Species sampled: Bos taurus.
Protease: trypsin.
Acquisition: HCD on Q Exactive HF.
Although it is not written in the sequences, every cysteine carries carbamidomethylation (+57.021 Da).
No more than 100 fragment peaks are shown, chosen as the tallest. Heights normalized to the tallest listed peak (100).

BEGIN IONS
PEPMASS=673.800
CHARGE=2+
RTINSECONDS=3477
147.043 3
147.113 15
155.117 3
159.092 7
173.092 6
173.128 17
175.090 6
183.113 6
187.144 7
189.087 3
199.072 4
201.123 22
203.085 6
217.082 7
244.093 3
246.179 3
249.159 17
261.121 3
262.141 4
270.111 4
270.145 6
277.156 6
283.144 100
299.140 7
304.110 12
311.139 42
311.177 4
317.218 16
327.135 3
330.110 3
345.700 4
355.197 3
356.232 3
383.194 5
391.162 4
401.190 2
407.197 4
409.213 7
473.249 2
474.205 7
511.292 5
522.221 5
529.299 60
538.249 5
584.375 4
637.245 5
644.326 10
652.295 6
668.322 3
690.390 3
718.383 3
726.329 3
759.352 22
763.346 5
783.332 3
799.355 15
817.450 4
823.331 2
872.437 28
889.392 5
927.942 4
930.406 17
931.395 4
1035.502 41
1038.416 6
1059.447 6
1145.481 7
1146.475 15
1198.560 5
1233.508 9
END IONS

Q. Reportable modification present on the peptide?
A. No, there is none to report.

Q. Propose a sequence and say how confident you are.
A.
1) LSSEMFNEFDK [0.99]

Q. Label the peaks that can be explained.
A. 201.123: b2 | 930.406: y7 | 173.128: a2 | 799.355: y6 | 1146.475: y9 | 147.113: y1 | 1233.508: y10 | 409.213: y3 | 270.145: b3-H2O | 1059.447: y8 | 183.113: b2-H2O | 652.295: y5 | 538.249: y4 | 391.162: int. FNE | 262.141: y2

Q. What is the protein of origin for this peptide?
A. Prolactin (PRL, P01239), residues 62 to 72; the same sequence is also encoded elsewhere (other genes: 1).

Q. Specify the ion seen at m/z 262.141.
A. That peak, m/z 262.141, is y2: the last 2 residues (DK), charge 1+.

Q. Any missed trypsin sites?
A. No, none.